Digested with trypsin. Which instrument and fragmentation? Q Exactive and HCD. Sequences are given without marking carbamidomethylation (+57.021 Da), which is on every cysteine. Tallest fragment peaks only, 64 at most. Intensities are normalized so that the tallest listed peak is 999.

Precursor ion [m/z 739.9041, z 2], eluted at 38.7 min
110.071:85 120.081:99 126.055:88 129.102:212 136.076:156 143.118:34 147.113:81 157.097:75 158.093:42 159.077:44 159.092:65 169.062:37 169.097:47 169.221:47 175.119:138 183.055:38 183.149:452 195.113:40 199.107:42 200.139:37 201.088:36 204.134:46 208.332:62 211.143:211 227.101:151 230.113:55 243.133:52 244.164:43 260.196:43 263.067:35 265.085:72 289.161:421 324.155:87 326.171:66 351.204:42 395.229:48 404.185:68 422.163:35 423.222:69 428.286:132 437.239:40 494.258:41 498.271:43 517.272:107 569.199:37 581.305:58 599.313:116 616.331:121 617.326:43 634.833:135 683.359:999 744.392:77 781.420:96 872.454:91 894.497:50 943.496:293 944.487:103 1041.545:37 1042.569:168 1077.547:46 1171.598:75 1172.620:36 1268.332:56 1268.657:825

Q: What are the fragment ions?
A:
175.119	y1
289.161	y3
404.185	y4
517.272	y5
744.392	y7
872.454	y8
943.496	y9
1042.569	y10
1171.598	y11
1268.657	y12
634.833	y12²⁺
683.359	y13²⁺
211.143	b2
437.239	b4
158.093	y1-NH3
599.313	y6-NH3
1172.620	b11-H2O
183.149	a2
195.113	int(PP)
199.107	int(PE-CO)
227.101	int(PE)
324.155	int(PPE)
326.171	int(PEV)
423.222	int(PPEV)
494.258	int(PPEVA)

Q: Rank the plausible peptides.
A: LPPEVAQQVIDGGR
Match probability: 99%

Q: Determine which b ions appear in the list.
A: b2 and b4.

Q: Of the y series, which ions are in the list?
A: y1, y3, y4, y5, y7, y8, y9, y10, y11, y12 and y13.

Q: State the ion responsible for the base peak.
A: m/z 683.359 is labelled y13²⁺, which refers to the last 13 residues (PPEVAQQVIDGGR), charge 2+.